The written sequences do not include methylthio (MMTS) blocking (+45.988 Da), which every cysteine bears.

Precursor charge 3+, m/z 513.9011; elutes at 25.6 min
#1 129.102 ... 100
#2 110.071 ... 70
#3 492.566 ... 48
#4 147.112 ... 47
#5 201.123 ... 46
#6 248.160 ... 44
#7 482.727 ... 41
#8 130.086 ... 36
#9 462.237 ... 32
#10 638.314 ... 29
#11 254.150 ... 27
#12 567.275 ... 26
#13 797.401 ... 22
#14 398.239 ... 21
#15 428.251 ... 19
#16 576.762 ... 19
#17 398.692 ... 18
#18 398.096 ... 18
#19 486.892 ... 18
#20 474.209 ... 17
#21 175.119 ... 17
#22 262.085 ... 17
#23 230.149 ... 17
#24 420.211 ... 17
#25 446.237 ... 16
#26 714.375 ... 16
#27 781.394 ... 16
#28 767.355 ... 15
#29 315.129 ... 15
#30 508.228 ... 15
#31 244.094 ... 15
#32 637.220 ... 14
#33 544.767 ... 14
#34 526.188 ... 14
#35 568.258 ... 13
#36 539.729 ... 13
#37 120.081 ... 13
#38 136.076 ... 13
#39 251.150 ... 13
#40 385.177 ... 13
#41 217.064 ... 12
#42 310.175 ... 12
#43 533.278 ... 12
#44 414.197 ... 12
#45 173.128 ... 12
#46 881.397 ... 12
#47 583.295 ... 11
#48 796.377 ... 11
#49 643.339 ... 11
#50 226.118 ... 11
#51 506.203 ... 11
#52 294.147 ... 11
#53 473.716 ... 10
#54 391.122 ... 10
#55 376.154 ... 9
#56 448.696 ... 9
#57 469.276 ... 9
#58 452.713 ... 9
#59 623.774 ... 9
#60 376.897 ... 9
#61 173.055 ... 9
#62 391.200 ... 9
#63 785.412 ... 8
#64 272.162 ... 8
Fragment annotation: 147.112 y1, 294.147 y2, 462.237 y4, 533.278 y5, 398.096 b3, 526.188 b4, 376.154 b6(2+), 539.729 b9(2+), 623.774 b11(2+), 129.102 y1-H2O, 130.086 y1-NH3, 230.149 y2-CH4SO, 398.239 y4-CH4SO, 469.276 y5-CH4SO, 492.566 p-CH4SO(3+), 508.228 p-NH3(3+), 110.071 imm(H)
Possible sequences:
1) [-17.0265]-QCHKPQQQAPAM[+15.9949]K: 0.99
PTMs: cyclisation to pyroglutamate on the N-terminus and oxidation on M12; Molecular formula: C63H102N20O19S3; Monoisotopic mass: 1538.6792 Da; Precursor error: +1.5 ppm; Cleavages seen: 7 of 12; Protein's organism: Homo sapiens; Neutral mass: 1538.681 Da; Residues the ladder does not order: Q1-H3, P5-Q6, P10-A11

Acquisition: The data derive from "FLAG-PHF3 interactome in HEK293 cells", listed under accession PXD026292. The sample was prepared from Homo sapiens. The sample: strain: HEK293T; material: cells (anti-FLAG immunoprecipitate); time: 48 h after transfection. Digestion enzyme: trypsin. Instrument used: Q Exactive. Fragmentation used: HCD.